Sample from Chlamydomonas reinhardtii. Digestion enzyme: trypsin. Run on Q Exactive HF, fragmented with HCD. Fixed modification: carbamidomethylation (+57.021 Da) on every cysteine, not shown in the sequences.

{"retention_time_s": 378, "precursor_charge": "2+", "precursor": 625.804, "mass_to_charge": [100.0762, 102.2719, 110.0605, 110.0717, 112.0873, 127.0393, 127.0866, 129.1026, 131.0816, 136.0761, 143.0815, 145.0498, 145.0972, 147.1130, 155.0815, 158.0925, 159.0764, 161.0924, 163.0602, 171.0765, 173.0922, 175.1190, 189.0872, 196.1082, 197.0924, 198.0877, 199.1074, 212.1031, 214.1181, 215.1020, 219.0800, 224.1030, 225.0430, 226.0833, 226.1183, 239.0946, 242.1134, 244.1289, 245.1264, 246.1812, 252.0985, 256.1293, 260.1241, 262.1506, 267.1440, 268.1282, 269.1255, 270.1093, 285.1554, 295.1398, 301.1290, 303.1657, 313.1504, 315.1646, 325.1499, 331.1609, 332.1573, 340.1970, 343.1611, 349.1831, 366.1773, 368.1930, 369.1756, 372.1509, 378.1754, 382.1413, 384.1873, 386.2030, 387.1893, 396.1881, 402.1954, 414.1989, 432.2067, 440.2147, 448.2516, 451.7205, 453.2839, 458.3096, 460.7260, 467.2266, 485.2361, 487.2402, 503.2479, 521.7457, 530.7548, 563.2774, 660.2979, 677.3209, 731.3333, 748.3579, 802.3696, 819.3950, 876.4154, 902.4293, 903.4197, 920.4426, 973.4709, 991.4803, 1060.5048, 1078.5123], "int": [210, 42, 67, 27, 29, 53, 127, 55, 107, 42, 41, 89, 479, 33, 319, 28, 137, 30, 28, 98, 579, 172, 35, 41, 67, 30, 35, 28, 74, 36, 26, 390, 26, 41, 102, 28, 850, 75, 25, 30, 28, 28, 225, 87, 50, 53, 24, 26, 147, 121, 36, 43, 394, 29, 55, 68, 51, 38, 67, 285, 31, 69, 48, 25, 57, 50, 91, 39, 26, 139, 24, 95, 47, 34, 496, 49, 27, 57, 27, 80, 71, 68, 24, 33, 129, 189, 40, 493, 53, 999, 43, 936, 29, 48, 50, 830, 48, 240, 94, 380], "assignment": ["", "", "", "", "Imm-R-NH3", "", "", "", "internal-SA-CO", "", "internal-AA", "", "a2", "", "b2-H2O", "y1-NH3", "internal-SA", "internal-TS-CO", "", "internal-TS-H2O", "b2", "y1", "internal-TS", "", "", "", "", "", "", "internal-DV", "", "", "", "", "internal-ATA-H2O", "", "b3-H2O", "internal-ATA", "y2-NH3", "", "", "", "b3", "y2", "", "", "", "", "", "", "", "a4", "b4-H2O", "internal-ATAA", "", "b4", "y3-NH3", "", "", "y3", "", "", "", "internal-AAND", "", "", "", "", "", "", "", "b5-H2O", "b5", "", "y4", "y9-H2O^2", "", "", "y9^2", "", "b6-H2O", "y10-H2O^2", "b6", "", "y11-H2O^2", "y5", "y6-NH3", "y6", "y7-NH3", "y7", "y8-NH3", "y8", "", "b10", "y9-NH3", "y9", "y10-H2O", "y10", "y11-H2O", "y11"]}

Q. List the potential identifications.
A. ATSATAANDVSSR (99%)

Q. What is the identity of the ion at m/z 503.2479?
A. m/z 503.2479, ion b6, the first 6 residues (ATSATA), charge 1+.